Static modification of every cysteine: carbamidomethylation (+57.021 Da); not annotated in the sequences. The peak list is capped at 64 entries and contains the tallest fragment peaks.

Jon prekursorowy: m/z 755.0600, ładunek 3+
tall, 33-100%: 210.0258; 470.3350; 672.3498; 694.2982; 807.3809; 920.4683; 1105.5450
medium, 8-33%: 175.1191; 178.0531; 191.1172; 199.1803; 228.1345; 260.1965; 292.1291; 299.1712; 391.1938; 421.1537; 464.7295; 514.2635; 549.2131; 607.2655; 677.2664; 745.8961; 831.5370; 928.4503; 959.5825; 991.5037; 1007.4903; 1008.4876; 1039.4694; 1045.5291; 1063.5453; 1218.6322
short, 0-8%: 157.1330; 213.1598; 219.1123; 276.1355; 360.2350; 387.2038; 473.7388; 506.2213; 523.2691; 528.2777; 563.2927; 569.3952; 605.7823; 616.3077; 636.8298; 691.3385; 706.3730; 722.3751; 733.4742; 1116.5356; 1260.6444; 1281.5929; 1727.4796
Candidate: AFQKTDGPTVINALISTDSER
Match confidence: 99%
Modifications: none | Theoretical neutral mass: 2262.1492 Da | Error: +4.0 ppm | Cleavages seen: 13 of 20 | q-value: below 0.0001 | Source protein: 2-hydroxyacyl-CoA lyase (hacl-1, Q17474) | Residues: 601-621 | Taxon: Caenorhabditis elegans | Precursor neutral mass: 2262.158 Da | Residues whose order the peaks leave open: A1-F2, Q3-D6, G7-T9, S19-E20
Labelled peaks: y1+ (175.1191); y3+ (391.1938); y4+ (506.2213); y5+ (607.2655); y6+ (694.2982); y7+ (807.3809); y8+ (920.4683); y9+ (991.5037); y10+ (1105.5450); y11+ (1218.6322); b2+ (219.1123); b6+ (691.3385); b9++ (473.7388); b10+ (1045.5291); b10++ (523.2691); b12++ (636.8298); b13++ (672.3498); y6-NH3+ (677.2664); b9-H2O+ (928.4503); b9-H2O++ (464.7295); b10-H2O++ (514.2635); a2+ (191.1172); int. VI (213.1598); int. IN (228.1345); int. FQ (276.1355); int. INA (299.1712)
Likely interfering peptide: CPYQQVYVPILK, 2+, precursor 754.41. Ions: y2+ (260.1965); b3+ (421.1537); y4+ (470.3350); b4+ (549.2131); y7+ (831.5370)

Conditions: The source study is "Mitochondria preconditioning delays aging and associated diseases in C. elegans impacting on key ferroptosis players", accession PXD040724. Species: Caenorhabditis elegans. Protein cleavage by trypsin. Recorded on Q Exactive.